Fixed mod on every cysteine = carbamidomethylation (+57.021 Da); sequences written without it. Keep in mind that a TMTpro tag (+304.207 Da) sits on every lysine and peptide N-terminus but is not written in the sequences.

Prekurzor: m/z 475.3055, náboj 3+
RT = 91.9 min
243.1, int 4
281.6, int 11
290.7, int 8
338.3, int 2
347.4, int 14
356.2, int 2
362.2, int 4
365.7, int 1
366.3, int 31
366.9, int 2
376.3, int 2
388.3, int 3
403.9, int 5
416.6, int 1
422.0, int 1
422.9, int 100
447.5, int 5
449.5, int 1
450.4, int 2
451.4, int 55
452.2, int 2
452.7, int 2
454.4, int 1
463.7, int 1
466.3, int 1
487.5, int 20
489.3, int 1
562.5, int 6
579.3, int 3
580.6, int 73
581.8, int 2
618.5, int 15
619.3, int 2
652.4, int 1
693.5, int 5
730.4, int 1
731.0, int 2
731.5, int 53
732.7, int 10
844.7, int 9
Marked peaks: 451.4 y1 | 580.6 y2 | 290.7 y2++ | 693.5 y3 | 347.4 y3++ | 403.9 y4++ | 618.5 b3 | 731.5 b4 | 366.3 b4++ | 844.7 b5 | 422.9 b5++ | 487.5 b6++ | 562.5 y2-H2O | 452.2 y1 iso1 | 619.3 b3 iso1 | 732.7 b4 iso1
Best hit: AIELLEK
Probability: 85%
Lower-ranked matches: AIEILEK 10%
PTMs: only the fixed ones
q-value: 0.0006

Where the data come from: The sample was obtained from Mus musculus. Conditions of this sample: material: retina; mixed conditions: nine mouse strains at 4, 12 and 18 months, both sexes, plus pooled carrier channel. The protease used was trypsin. The fragmentation method was CID, and the measurements were made on Orbitrap Eclipse. Fragment tolerance: 0.5 m/z.